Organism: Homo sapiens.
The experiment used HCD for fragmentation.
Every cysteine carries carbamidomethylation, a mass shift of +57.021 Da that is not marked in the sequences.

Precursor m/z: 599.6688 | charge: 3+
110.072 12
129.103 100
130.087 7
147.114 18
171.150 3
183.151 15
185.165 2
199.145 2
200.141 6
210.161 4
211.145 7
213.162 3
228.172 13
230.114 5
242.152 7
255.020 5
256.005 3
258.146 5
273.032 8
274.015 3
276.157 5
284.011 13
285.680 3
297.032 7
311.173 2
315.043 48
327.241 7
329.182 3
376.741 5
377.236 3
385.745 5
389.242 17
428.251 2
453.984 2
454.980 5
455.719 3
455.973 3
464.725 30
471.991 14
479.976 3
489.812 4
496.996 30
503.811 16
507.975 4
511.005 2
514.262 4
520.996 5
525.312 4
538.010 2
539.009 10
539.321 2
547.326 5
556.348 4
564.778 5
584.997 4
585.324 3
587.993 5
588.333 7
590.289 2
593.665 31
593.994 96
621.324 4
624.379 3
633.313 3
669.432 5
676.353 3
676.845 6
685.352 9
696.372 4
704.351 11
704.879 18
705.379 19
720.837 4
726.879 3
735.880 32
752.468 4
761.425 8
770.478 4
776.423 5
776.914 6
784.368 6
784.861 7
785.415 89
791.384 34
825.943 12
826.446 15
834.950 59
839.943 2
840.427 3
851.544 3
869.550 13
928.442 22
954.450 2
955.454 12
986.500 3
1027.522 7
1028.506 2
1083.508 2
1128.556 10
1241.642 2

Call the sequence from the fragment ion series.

Given a precursor m/z of 599.6688 and a charge of 3+, the neutral mass equals 1795.985 Da.

y ions read from the C-terminal end; the starting point is water plus a proton (19.018):
y1 147.114: +128.096 = K
y2 276.157: +129.043 = E
y3 389.242: +113.085 = L/I
y5 633.313: +244.071 = a gap, perhaps D + E, or M(+15.99) + P
y6 704.351: +71.038 = A
y7 791.384: +87.033 = S
y8 928.442: +137.058 = H
y10 1128.556: +200.114 = a gap, perhaps L/I + S, or T + V
y11 1241.642: +113.086 = L/I
MH+ - last y ion: 555.35 = a gap, left open

b-ion series, N-terminus onward, starting at 1.007 (a proton):
b2 228.172: +227.165 = a gap, perhaps K + V
b3 327.241: +99.069 = V
b5 556.348: +229.107 = a gap, perhaps Q + T
b6 669.432: +113.084 = L/I
b7 770.478: +101.046 = T
b8 869.550: +99.072 = V

The steps fix [227.165 Da]V[229.107 Da]LTVHSA[244.071 Da]LEK, where a mass stands for residues that they leave open. Each L may be isoleucine.

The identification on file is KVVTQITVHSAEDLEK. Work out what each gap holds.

KV weighs 227.163, for the gap of 227.165.
TQ weighs 229.106, for the gap of 229.107.
ED weighs 244.070, for the gap of 244.071.
Its calculated mass is 1795.968 Da, and the precursor gives 1795.985.

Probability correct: 0.99
Annotation: 110.072 -> H immonium | 129.103 -> y1-H2O | 130.087 -> y1-NH3 | 147.114 -> y1 | 171.150 -> internal VV-CO | 199.145 -> internal VV | 210.161 -> b2-H2O | 211.145 -> b2-NH3 | 228.172 -> b2 | 230.114 -> internal TQ | 242.152 -> internal QI | 258.146 -> y2-H2O | 276.157 -> y2 | 311.173 -> internal VTQ-H2O | 327.241 -> b3 | 329.182 -> internal VTQ | 376.741 -> b7-H2O++ | 385.745 -> b7++ | 389.242 -> y3 | 428.251 -> internal VVTQ | 455.719 -> y8-H2O++ | 464.725 -> y8++ | 503.811 -> b9++ | 514.262 -> y9++ | 539.321 -> b5-NH3 | 547.326 -> b10++ | 556.348 -> b5 | 564.778 -> y10++ | 593.665 -> precursor-H2O+++ | 593.994 -> precursor-NH3+++ | 621.324 -> y11++ | 633.313 -> y5 | 669.432 -> b6 | 676.353 -> y12-H2O++ | 676.845 -> y12-NH3++ | 685.352 -> y12++ | 696.372 -> b13-NH3++ | 704.351 -> y6 | 704.879 -> b13++ | 705.379 -> b13++ M+1 | 726.879 -> y13-H2O++ | 735.880 -> y13++ | 752.468 -> b7-H2O | 761.425 -> b14++ | 770.478 -> b7 | 785.415 -> y14++ | 791.384 -> y7 | 825.943 -> b15++ | 826.446 -> b15++ M+1 | 834.950 -> y15++ | 851.544 -> b8-H2O | 869.550 -> b8 | 928.442 -> y8 | 1128.556 -> y10 | 1241.642 -> y11